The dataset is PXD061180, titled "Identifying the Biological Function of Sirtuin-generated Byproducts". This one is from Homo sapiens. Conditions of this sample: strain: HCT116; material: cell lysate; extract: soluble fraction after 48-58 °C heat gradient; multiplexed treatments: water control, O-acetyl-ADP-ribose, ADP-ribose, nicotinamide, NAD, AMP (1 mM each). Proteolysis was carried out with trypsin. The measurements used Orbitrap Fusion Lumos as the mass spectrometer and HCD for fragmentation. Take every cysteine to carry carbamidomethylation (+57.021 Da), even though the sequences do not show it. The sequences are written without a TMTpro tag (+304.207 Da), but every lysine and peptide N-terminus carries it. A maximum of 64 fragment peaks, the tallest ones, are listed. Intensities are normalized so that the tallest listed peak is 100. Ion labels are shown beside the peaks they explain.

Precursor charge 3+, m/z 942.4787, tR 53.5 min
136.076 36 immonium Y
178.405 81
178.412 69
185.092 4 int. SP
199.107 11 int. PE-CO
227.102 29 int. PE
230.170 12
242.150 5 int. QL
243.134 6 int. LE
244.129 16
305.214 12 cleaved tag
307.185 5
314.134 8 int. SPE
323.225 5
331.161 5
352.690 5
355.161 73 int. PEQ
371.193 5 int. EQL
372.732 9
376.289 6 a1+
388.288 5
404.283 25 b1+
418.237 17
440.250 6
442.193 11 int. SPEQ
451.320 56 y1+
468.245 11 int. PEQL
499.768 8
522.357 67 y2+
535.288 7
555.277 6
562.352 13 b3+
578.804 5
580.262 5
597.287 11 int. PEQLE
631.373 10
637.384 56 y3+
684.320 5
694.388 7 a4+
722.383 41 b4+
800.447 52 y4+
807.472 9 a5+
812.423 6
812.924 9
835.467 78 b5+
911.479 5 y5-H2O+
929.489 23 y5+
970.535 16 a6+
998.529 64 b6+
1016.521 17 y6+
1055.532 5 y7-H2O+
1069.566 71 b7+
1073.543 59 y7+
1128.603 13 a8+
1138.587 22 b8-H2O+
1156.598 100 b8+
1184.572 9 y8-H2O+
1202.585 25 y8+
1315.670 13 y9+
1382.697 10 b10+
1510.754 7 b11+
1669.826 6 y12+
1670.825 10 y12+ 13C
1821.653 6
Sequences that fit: {"VGTCLYASPEQLEGSEYDAK": 0.99}
Bond coverage: 17 of 19
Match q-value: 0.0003
Protein match: Eukaryotic translation initiation factor 2-alpha kinase 1 (EIF2AK1, Q9BQI3)
Position in protein: 491-510
Species: Homo sapiens
Order taken from the database: G2-T3, P9-E10